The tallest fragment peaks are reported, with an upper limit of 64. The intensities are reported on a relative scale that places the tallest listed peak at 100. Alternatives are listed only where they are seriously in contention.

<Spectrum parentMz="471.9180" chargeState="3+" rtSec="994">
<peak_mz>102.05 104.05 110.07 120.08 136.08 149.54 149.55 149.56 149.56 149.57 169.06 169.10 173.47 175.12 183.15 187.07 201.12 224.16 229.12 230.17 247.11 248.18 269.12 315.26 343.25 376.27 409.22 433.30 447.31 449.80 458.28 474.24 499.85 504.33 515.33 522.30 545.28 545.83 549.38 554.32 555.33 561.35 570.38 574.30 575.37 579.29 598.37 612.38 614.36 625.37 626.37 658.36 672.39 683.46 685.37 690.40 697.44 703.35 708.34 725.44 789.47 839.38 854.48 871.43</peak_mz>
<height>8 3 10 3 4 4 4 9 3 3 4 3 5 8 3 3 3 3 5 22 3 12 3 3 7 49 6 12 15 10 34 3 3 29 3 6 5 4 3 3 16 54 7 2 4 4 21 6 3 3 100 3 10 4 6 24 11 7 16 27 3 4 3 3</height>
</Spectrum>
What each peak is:
ion	m/z
y1	376.27
y2	433.30
y3	504.33
y4	575.37
b3	579.29
b4	708.34
b5	839.38
imm. E	102.05
imm. M	104.05
imm. Y	136.08
whole tag	230.17
Best hit: [+229.1629]-YDAEMAAGK[+229.1629] 0.99
Modifications: a TMT 6/10/11-plex tag on the N-terminus and a TMT 6/10/11-plex tag on K9 | Molecular formula: C56[13C]8H102N12[15N]2O19S | Mass error: -3.8 ppm | Share of listed intensity explained: 23% | Bond coverage: 6 of 8 | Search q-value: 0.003 | Protein's organism: Chaetomium thermophilum | Observed mass: 1412.732 Da | Residues whose order the peaks leave open: Y1-A3

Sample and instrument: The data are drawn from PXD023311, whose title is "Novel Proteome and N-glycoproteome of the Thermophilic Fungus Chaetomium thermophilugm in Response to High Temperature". Sample source (organism): Thermochaetoides thermophila. Protein cleavage by trypsin. Acquisition: HCD on Q Exactive Plus.